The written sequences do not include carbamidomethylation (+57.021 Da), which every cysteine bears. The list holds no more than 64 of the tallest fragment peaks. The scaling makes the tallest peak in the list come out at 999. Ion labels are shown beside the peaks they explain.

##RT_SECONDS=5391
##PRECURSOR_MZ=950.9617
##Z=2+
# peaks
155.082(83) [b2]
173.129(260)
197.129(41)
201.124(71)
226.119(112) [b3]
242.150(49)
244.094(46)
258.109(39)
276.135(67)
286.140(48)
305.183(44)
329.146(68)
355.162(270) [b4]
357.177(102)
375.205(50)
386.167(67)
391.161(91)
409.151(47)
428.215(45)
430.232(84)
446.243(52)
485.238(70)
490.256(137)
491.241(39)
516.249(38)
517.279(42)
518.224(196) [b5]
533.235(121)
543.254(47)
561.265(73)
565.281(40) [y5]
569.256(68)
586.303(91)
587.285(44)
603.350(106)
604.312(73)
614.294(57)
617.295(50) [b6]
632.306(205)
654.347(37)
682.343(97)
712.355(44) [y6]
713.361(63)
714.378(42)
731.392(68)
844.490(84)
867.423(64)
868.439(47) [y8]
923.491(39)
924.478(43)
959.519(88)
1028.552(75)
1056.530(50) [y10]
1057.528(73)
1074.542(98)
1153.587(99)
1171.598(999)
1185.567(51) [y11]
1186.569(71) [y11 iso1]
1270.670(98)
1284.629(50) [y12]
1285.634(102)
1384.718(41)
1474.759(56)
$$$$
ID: (+26)-AGAEYVVESTGVFTTTDK
Estimated confidence: 90%
Mods: an acetaldehyde adduct on the N-terminus; Calculated mass: 1899.9102 Da; Bond coverage: 10 of 17; Precursor neutral mass: 1899.909 Da

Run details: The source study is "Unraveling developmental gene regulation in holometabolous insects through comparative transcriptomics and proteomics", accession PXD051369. The sample material stems from Bombyx mori. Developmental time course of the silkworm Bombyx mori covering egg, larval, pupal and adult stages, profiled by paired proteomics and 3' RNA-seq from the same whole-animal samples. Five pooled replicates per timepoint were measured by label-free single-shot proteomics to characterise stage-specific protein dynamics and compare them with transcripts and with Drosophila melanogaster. Conditions of this sample: material: whole animal; time: pupa, day 3 post-pupation; stage: pupa. Digestion enzyme: trypsin. Peptides were fragmented with HCD and the spectra were recorded on Orbitrap Exploris 480.